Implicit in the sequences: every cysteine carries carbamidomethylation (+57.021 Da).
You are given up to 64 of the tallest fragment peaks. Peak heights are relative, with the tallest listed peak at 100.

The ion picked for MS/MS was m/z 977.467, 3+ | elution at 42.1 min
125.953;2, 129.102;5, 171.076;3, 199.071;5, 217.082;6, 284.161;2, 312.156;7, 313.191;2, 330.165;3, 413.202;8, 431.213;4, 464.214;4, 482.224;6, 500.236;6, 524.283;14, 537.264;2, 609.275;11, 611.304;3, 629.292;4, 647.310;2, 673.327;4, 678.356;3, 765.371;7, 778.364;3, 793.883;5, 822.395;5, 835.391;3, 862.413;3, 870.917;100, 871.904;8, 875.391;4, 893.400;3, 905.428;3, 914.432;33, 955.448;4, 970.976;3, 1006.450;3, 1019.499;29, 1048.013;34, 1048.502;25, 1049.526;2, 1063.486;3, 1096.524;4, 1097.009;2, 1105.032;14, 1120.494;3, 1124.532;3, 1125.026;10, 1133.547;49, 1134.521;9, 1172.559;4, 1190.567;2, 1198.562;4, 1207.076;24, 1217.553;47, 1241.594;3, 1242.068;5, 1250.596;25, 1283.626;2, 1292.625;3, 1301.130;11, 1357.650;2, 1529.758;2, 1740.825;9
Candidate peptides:
* ESLTSFGNGPLSPGGPSKPGGGGGGPGSSSTSR, 99%
Calculated mass: 2929.3802 Da | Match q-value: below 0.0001 | Protein: Inositol 1,4,5-trisphosphate-gated calcium channel ITPR1 (Itpr1, P11881) | Observed mass: 2929.379 Da
Assignments: 537.264 is y5; 778.364 is y8; 835.391 is y9; 1006.450 is y12; 1063.486 is y13; 1120.494 is y14; 1217.553 is y15; 609.275 is y15^2; 673.327 is y16^2; 765.371 is y18^2; 793.883 is y19^2; 822.395 is y20^2; 1740.825 is y21; 870.917 is y21^2; 914.432 is y22^2; 970.976 is y23^2; 1019.499 is y24^2; 1048.013 is y25^2; 1105.032 is y26^2; 1133.547 is y27^2; 1207.076 is y28^2; 1250.596 is y29^2; 1301.130 is y30^2; 1357.650 is y31^2; 217.082 is b2; 330.165 is b3; 431.213 is b4; 893.400 is b9; 1190.567 is b12; 1048.502 is b24^2; 862.413 is y21-NH3^2; 905.428 is y22-H2O^2; 1096.524 is y26-NH3^2; 1124.532 is y27-H2O^2; 1125.026 is y27-NH3^2; 1198.562 is y28-NH3^2; 1241.594 is y29-H2O^2; 1242.068 is y29-NH3^2; 199.071 is b2-H2O; 312.156 is b3-H2O; 413.202 is b4-H2O; 500.236 is b5-H2O; 647.310 is b6-H2O; 875.391 is b9-H2O; 1172.559 is b12-H2O; 524.283 is internal PGGPSK

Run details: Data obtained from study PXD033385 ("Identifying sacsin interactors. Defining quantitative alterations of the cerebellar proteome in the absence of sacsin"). The study's record names Homo sapiens and Mus musculus. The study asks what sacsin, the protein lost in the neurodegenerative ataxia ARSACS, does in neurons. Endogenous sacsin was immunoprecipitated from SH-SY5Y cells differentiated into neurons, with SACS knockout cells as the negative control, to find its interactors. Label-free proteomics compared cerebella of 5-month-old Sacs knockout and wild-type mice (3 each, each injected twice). The sample: strain: C57BL/6; material: cerebellum; genotype: Sacs knockout; extract: whole tissue lysate (8 M urea); method: Orbitrap Exploris 480. Digestion of the proteins employed trypsin. Fragmentation method: HCD.